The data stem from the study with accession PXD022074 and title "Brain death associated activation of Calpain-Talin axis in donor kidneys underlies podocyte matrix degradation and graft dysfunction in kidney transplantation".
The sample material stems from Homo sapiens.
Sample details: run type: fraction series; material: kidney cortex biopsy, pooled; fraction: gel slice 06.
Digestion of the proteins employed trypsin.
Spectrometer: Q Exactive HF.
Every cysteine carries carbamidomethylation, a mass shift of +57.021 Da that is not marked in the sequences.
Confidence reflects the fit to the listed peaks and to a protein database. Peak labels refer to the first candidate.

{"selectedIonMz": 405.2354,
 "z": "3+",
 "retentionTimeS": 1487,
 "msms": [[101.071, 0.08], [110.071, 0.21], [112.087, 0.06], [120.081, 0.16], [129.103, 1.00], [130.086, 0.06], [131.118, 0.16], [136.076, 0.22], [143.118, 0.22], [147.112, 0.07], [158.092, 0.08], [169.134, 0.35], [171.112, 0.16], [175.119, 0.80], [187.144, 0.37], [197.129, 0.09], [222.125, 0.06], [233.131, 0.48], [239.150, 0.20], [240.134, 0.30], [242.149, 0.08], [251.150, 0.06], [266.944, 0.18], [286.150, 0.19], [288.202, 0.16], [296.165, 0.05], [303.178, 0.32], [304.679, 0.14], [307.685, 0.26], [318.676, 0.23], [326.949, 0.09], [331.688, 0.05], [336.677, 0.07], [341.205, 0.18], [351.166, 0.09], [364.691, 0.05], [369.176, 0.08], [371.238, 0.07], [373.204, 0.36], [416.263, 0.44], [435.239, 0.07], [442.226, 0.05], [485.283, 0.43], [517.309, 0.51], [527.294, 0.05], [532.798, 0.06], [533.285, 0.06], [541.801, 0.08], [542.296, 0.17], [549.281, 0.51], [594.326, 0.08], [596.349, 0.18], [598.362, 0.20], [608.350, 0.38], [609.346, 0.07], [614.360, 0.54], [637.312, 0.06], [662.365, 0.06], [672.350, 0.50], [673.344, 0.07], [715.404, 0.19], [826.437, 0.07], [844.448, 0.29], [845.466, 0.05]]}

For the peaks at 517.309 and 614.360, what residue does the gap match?
The match is proline (P): gap 97.051, residue mass 97.053.

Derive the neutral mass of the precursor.
M = (m/z − 1.00728) × 3 = 1212.684 Da.

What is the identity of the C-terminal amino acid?
R = arginine.

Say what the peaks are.
Imm-Q (101.071) | Imm-R-NH3 (112.087) | y1-NH3 (158.092) | y1 (175.119) | b2 (242.149) | y2-NH3 (286.150) | y2 (303.178) | y5 2+ (307.685) | y3 (416.263) | y4 (517.309) | y9-H2O 2+ (541.801) | y9-NH3 2+ (542.296) | y5-H2O (596.349) | y5 (614.360) | y6 (715.404) | y7-H2O (826.437) | y7 (844.448)

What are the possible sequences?
- IQKETPTLQR: 0.99

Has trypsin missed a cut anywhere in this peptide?
1; cleavage was missed after K3.

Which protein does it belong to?
Patatin-like phospholipase domain-containing protein 6 (PNPLA6, Q8IY17), residues 151 to 160.

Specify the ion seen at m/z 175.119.
m/z 175.119, ion y1, the last residue (R), charge 1+.

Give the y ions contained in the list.
y1, y2, y3, y4, y5, y6 and y7.